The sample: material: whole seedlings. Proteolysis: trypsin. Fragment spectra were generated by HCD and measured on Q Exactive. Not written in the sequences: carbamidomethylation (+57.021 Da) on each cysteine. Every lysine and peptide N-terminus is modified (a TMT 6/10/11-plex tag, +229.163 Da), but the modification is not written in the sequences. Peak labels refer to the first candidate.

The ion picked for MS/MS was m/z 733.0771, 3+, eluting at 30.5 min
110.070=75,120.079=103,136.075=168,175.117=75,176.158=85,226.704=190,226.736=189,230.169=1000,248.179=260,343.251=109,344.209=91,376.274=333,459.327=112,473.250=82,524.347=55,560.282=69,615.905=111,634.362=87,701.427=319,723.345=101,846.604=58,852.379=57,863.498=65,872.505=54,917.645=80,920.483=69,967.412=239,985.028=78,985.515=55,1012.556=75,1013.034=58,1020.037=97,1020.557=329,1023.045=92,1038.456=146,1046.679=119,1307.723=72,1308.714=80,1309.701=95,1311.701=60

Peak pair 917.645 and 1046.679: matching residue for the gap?
The observed gap, 129.034, agrees with the residue mass of glutamate (E), 129.043.

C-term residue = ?
Lysine, symbol K.

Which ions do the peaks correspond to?
y1 +K 376.274
y3 +LK 846.604
y4 +A 917.645
y4^2 459.327
y5 +E 1046.679
y7^2 +AI 615.905
b1 +N 344.209
b2 +E 473.250
b3 +S 560.282
b4 +Y 723.345
b5 +E 852.379
b6 +D 967.412
b7 +A 1038.456
Y immonium 136.075
tag ion 230.169

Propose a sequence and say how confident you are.
NESYEDAIEALKK
Est. probability: 99%
Other candidates: none close

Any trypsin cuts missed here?
Missed after K12; count 1.

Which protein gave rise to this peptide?
Beta carbonic anhydrase 2, chloroplastic (BCA2, P42737), residues 75 to 87; it is shared, with other genes numbering 4.